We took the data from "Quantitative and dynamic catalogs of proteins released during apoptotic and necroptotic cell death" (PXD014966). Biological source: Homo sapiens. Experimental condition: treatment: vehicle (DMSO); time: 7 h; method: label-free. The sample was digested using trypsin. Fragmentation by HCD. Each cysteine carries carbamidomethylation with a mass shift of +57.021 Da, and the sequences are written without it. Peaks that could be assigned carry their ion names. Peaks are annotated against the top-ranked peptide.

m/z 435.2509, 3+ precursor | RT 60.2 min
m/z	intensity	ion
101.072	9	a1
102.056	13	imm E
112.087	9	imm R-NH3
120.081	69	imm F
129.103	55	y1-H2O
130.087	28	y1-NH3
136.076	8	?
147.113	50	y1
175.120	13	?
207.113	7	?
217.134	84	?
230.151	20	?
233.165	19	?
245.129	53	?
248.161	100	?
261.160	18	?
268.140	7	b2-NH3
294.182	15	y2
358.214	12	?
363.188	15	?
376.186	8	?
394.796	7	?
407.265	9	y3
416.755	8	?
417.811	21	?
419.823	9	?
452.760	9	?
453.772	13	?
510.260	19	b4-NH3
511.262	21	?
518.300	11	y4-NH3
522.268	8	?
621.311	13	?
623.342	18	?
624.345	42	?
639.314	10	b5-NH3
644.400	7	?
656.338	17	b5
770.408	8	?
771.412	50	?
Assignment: QRLEELQLFK (90%)
Molecular formula: C59H98N16O17
Calculated mass: 1302.7296 Da
From protein: Pseudouridylate synthase 7 homolog (PUS7, Q96PZ0)
Measured neutral mass: 1302.731 Da
Order not fixed by the main ion series: Q1-E5, L6-Q7